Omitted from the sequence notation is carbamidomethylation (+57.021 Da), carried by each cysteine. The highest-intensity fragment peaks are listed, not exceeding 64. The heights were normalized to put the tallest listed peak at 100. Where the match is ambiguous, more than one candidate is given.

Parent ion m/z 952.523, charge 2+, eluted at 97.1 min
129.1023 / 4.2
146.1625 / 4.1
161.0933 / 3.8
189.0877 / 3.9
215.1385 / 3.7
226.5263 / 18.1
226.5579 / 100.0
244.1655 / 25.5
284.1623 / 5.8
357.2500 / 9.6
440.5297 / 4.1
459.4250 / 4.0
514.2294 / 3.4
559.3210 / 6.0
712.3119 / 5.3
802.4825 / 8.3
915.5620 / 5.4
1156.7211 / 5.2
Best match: STITDTELQIGQFILPK
Probability: 65%
Could also be: STITDTELQIGQFLLPK, probability 25%
What each peak is, assuming the first: {"244.1655": "y(2)", "357.2500": "y(3)", "802.4825": "y(7)", "284.1623": "b(3)-H2O", "915.5620": "y(8)", "1156.7211": "y(10)", "129.1023": "y(1)-H2O", "189.0877": "b(2)", "161.0933": "a(2)"}

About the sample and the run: Species: Fomitopsis pinicola. The digesting enzyme was trypsin. Instrument of acquisition: Orbitrap Exploris 480.